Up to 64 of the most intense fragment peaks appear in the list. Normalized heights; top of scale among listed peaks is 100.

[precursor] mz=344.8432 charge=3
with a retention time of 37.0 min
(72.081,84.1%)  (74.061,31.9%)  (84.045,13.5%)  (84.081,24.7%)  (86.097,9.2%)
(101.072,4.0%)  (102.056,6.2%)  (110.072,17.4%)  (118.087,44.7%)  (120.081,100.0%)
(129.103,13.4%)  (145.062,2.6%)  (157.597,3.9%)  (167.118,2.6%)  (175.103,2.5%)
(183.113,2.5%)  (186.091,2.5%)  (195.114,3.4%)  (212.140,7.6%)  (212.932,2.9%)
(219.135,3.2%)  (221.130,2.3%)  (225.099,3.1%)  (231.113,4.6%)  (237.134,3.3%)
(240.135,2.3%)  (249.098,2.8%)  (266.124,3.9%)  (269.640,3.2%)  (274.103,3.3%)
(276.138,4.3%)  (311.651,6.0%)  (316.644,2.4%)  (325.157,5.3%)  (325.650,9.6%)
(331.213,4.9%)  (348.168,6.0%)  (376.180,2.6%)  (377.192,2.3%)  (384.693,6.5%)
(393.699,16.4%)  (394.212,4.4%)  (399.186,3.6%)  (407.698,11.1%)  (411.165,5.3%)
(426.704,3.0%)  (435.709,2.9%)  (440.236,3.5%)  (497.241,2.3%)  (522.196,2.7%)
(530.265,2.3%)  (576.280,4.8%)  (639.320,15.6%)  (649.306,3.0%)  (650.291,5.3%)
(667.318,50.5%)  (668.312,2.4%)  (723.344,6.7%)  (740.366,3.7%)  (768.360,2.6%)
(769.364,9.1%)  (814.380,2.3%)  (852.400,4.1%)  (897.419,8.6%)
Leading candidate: KQHSGEFTV (80%); else KQHGDTFTV (15%)
Another sequence also explains some of the peaks.
Observed mass: 1031.508 Da
What each peak is, taking the likeliest candidate: 120.081: immonium F | 72.081: immonium V | 667.318: b6 | 118.087: y1 | 74.061: immonium T | 84.081: immonium K-NH3 | 110.072: immonium H | 639.320: a6 | 84.045: immonium E-H2O | 407.698: b7++ | 325.650: b6-NH3++ | 897.419: b8-H2O | 102.056: immonium E | 411.165: int HSGE | 650.291: b6-NH3 | 325.157: b6-H2O++ | 101.072: immonium Q | 266.124: int QH | 399.186: b7-NH3++ | 274.103: int SGE | 219.135: y2 | 269.640: b5++ | 225.099: int HS | 649.306: b6-H2O | 145.062: int SG | 377.192: b3-NH3 | 814.380: b7 | 240.135: b2-NH3

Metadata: Sample: Homo sapiens. The sample: extract: MHC class I immunoprecipitated peptides. Digestion: none; peptides measured without protease treatment. Run on orbitrap.